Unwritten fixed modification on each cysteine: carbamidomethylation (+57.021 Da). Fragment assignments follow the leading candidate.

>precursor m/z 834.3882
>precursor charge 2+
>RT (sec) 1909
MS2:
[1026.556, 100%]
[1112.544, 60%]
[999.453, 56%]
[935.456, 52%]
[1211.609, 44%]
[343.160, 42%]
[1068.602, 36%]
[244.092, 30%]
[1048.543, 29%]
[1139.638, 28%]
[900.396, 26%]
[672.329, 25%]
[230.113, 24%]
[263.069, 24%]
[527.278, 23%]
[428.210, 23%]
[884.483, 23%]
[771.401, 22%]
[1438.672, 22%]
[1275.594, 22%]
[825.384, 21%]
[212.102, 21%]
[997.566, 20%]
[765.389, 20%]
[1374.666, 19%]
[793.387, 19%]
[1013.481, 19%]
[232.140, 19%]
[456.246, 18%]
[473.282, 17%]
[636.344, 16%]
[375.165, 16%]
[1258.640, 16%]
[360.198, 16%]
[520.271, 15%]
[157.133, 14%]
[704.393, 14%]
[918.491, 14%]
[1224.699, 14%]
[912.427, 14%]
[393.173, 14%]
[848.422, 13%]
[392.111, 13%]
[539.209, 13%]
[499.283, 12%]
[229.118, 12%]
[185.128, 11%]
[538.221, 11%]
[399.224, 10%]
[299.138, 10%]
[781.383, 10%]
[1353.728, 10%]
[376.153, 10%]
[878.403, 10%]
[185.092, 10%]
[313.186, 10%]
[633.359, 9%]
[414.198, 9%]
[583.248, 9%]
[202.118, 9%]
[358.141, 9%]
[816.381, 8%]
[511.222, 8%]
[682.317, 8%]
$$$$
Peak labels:
1112.544: y9
999.453: y8
935.456: y8-CH4SO
1211.609: y10-CH4SO
1048.543: y9-CH4SO
230.113: b2
1438.672: y11
1275.594: y10
825.384: precursor-H2O^2+
212.102: b2-H2O
765.389: y6
1374.666: y11-CH4SO
232.140: y2
473.282: y4
636.344: y5
375.165: b3-H2O
360.198: y3
912.427: y7
393.173: b3
848.422: y7-CH4SO
539.209: b4-NH3
538.221: b4-H2O
376.153: b3-NH3
202.118: a2
511.222: int. YLSM[Oxidation]
Candidate: QTYYLSM[Oxidation]EYLQGR (prob. 99%)
Formula: C74H110N18O24S
Mass error: -2.6 ppm
Matched intensity: 43%
Cleavages seen: 10 of 12
Neutral mass: 1666.762 Da
Residues whose order the peaks leave open: Q1-T2, G12-R13
Looks chimeric with: AIQDVLPNQNEVVVK, charge 2, m/z 833.46; its peaks: b2 185.128, b3 313.186, b4 428.210, b5 527.278, y9 1026.556, y10 1139.638, y12 1353.728

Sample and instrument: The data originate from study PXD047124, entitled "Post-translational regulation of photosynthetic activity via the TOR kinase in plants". This sample is of Nicotiana benthamiana origin. The sample: material: leaf; treatment: biotin labelling; time: 2 h; extract: streptavidin enrichment of biotinylated proteins. Digested with trypsin. MS/MS on Q Exactive, fragmentation by HCD.